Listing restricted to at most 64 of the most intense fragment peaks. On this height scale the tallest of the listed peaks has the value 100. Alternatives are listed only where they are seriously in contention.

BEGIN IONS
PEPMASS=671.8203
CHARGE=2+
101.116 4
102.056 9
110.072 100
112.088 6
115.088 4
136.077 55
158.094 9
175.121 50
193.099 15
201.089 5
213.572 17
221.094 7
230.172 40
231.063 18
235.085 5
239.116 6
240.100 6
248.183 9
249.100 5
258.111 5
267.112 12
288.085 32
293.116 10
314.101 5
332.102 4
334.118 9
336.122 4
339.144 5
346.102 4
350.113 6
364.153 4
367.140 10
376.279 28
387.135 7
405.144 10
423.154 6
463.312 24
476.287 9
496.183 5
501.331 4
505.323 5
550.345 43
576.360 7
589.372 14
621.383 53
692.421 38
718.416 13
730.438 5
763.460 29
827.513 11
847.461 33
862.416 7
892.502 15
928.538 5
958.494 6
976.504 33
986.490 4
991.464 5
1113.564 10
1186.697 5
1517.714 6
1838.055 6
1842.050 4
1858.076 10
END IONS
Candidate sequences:
  DDGYEAAASSK[+229.1629] (confidence 0.99)
Elemental formula: C53[13C]4H88N13[15N]O23 | Theoretical neutral mass: 1341.6251 Da | Explained intensity: 42% | Backbone bonds with an ion: 9 of 10 | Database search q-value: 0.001 | Measured neutral mass: 1341.626 Da
Identified fragments:
* 136.08 = Imm-Y
* 621.38 = y4
* 550.35 = y3
* 230.17 = whole tag
* 692.42 = y5
* 288.09 = b3
* 763.46 = y6
* 376.28 = y1
* 463.31 = y2
* 231.06 = b2
* 892.50 = y7
* 102.06 = Imm-E
* 336.12 = DGY internal
* 364.15 = YEA internal

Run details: The biological source of the sample is Homo sapiens. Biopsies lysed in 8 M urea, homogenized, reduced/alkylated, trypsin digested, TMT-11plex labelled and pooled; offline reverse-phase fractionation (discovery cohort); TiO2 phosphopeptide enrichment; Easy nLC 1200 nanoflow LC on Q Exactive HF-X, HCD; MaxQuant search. Sample details: material: esophageal biopsy; multiplexed: Barrett's esophagus, paired adjacent normal and non-Barrett's control biopsies. The proteins had been digested by trypsin. Spectra from Q Exactive HF-X. Fragment m/z values are singly charged equivalents where a charge could be assigned, and as recorded otherwise.